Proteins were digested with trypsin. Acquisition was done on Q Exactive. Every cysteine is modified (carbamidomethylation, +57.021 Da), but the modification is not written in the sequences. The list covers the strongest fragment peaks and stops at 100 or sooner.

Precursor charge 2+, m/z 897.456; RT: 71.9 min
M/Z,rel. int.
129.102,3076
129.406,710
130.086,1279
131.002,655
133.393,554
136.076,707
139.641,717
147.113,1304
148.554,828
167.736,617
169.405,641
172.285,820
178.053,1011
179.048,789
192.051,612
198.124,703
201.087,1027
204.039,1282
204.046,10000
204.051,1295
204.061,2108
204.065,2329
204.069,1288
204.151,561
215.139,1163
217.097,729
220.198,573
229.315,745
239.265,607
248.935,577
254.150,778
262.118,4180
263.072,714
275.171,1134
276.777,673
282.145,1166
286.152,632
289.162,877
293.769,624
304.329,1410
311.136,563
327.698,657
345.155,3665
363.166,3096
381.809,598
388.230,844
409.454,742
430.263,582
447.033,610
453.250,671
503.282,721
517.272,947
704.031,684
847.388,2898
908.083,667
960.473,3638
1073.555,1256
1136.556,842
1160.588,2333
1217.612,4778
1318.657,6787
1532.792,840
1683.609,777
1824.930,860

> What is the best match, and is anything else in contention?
{"FNTLTGSLLNSEEVNR": "99%"}

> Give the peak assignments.
y12 at 1318.657 | y11 at 1217.612 | b2 at 262.118 | b3-H2O at 345.155 | y8 at 960.473 | b3 at 363.166 | y7 at 847.388 | y10 at 1160.588 | y9 at 1073.555 | y4 at 517.272 | y2 at 289.162 | y3 at 388.230 | y14 at 1532.792